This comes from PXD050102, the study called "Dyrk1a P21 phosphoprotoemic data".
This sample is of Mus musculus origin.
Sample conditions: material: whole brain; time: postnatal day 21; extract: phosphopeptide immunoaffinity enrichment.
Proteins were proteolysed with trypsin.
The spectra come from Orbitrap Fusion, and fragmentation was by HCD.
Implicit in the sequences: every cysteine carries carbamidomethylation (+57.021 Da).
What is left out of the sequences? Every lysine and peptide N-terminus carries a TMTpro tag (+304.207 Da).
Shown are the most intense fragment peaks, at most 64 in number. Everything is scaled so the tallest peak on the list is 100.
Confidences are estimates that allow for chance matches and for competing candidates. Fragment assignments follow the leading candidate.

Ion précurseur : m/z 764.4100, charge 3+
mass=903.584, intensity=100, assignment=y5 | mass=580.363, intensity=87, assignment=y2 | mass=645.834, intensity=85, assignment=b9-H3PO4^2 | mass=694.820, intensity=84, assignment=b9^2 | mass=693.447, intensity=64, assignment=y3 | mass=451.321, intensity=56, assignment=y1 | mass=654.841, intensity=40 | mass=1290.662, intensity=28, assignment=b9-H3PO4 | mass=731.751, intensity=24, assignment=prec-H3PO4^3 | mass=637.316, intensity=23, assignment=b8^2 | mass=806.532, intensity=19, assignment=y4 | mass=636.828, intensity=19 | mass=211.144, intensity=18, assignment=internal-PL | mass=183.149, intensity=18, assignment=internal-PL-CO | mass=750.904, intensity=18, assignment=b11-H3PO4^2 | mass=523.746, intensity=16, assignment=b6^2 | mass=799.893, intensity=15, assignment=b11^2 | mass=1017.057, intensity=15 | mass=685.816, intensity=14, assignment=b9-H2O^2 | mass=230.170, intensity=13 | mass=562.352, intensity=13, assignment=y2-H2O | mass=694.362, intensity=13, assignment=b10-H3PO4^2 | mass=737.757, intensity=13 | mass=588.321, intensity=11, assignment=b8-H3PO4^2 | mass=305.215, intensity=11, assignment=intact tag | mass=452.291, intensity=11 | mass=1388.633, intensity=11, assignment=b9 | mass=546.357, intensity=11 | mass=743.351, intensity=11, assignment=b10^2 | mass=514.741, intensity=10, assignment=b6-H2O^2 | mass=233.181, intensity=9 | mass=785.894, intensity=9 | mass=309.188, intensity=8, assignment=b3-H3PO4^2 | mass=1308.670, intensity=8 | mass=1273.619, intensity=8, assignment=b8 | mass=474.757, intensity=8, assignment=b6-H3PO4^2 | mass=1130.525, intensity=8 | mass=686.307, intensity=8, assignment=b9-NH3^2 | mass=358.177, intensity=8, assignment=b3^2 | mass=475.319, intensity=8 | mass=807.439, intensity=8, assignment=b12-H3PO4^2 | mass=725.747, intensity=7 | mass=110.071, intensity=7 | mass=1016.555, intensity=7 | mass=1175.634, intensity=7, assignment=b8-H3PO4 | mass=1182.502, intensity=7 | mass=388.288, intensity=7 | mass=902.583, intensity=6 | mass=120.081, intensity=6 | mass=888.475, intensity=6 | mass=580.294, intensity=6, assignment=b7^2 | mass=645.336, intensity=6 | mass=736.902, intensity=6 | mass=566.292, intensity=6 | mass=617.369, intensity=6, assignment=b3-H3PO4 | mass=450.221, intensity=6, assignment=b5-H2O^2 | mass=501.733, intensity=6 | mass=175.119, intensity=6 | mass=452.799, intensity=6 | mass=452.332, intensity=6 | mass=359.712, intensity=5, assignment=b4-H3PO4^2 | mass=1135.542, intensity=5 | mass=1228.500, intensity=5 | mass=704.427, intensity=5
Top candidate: SRS(+79.97)TTELNDPLIEK
Confidence: 0.55
Other candidates: S(+79.97)RSTTELNDPLIEK (0.40)
These differ only in where the modification sits.
Organism: Mus musculus